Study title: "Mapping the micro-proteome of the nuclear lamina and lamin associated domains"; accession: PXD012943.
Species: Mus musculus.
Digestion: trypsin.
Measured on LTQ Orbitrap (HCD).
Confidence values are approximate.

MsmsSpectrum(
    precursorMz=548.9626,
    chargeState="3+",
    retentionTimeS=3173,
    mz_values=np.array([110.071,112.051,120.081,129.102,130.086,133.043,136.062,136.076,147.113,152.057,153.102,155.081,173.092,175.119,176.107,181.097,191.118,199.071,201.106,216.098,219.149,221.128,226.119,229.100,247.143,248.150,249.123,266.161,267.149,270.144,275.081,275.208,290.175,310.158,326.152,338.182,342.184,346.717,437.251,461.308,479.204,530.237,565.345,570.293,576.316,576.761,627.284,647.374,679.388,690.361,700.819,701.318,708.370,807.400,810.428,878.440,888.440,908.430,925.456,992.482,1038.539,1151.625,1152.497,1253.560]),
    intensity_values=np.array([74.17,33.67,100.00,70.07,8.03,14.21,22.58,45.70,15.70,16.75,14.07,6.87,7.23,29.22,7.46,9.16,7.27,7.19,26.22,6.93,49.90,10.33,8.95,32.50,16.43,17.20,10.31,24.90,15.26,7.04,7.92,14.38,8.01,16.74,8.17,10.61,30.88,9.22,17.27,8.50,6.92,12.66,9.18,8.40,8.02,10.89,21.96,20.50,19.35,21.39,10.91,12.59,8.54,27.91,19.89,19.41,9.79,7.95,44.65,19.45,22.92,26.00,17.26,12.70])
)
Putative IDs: {"HKPMLIDMNKVYR": "confident, 98%"}
Modifications: none
Chemical formula: C73H121N21O18S2
Share of listed intensity explained: 35%
Protein's organism: Mus musculus
Stretches of unproven order: H1-K2, P3-M4
Peak assignments: 110.071: H immonium | 136.076: Y immonium | 925.456: y7+ | 342.184: internal PML | 175.119: y1+ | 1151.625: y9+ | 266.161: b2+ | 1038.539: y8+ | 690.361: y11++ | 810.428: y6+ | 679.388: y5+ | 437.251: y3+ | 248.150: b2-H2O+ | 338.182: y2+ | 565.345: y4+ | 570.293: internal PMLID | 576.316: y9++ | 908.430: y7-NH3+
Apparently also in the isolation window: VFFTC(cam)NAC(cam)GESVKK (3+, m/z 549.59): 147.113: y1+ | 247.143: b2+ | 275.208: y2+ | 461.308: y4+ | 647.374: y6+ | 807.400: y7+ | 878.440: y8+ | 992.482: y9+ | 1253.560: y11+